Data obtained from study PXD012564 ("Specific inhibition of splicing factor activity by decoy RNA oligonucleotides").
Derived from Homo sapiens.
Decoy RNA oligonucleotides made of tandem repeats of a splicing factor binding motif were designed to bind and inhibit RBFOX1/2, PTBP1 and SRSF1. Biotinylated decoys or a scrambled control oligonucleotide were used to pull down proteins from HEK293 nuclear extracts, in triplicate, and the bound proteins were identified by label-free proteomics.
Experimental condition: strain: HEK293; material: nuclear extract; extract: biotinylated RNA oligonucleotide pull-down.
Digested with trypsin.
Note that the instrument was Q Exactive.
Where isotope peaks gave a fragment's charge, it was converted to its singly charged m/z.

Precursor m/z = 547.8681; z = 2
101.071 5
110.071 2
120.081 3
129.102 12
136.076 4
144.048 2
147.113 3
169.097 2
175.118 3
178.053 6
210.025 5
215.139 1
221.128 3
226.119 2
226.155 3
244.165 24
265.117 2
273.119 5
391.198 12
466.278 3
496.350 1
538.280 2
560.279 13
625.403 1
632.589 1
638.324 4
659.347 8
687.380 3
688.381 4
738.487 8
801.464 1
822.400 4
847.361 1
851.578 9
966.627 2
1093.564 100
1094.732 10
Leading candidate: KNAIVVLIPK
Reliability: 0.99
Modifications: none
Intensity explained: 27%
Protein: Exosome complex exonuclease RRP44 (DIS3, Q9Y2L1)
Location: 857-866
Taxon: Homo sapiens
Neutral mass: 1093.722 Da
Residues the ladder does not order: N2-V6
Peak assignments:
ion	m/z
y1-H2O	129.10
y1	147.11
b2-NH3	226.12
y2-H2O	226.16
y2	244.17
b6	625.40
b7	738.49
b8	851.58
y9	966.63
precursor	1094.73